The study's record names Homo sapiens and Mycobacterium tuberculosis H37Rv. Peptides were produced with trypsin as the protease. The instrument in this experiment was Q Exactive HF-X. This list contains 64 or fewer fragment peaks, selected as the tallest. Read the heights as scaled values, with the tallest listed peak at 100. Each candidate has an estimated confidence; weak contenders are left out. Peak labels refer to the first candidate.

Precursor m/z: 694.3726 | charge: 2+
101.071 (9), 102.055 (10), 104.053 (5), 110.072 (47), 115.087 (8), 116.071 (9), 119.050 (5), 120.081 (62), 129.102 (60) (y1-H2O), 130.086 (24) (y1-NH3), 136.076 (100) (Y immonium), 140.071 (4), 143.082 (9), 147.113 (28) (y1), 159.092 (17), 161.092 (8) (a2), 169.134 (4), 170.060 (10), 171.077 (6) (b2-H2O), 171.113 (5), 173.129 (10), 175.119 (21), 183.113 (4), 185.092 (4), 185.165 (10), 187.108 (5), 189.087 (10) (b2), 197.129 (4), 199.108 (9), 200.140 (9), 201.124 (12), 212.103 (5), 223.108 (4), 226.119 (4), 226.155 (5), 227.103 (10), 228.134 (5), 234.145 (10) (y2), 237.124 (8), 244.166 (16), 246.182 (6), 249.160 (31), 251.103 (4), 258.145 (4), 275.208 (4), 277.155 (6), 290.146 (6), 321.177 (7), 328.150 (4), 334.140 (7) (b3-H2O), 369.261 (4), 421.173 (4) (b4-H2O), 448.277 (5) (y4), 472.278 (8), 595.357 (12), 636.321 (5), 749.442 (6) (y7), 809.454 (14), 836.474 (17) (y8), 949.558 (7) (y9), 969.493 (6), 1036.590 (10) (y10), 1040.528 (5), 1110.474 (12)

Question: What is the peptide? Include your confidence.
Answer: STYSLSSTLTLSK - 0.99

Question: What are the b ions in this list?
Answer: b2.

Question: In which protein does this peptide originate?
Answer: Immunoglobulin kappa constant (IGKC, P01834, Homo sapiens), residues 64 to 76 (not unique: other genes encoding it, 1).

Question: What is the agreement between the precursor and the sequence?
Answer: Against the calculated m/z of 694.3694, the error is +4.6 ppm.

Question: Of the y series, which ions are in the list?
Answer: y1, y2, y4, y7, y8, y9 and y10.